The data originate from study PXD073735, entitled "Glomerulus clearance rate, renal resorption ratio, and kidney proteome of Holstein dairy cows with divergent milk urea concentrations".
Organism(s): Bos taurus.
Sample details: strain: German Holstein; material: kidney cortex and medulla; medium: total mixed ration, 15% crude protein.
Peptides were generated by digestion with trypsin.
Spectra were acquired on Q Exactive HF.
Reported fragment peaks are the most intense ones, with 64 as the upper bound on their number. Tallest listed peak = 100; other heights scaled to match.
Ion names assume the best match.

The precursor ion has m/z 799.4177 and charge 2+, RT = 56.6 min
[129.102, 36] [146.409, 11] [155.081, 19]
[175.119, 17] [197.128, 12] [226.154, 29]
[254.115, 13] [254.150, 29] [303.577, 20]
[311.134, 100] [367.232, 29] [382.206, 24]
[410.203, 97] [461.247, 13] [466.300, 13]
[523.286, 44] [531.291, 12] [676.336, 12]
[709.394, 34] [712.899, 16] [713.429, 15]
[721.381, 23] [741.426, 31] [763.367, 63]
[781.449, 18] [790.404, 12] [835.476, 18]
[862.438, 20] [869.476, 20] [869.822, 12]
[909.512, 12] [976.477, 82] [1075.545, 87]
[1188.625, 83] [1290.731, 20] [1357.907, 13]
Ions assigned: int. PG (155.081), y1 (175.119), b3 (254.115), int. PGV (254.150), b4 (311.134), int. PGVI (367.232), a5 (382.206), b5 (410.203), y4 (461.247), int. PGVIV (466.300), b6 (523.286), y6 (676.336), y14^2+ (721.381), y7 (763.367), prec-H2O^2+ (790.404), b9 (835.476), y8 (862.438), y9 (976.477), y10 (1075.545), y11 (1188.625)
Call: [Formyl]-GAPGVIVNVSSQASQR
Confidence in the match: strong, 90%
Mods: formylation on the N-terminus | Elemental formula: C66H112N22O24 | Share of listed intensity explained: 72% | Bonds covered: 11 of 15 | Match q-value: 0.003 | Protein: L-xylulose reductase (DCXR, Q1JP75) | Taxon: Bos taurus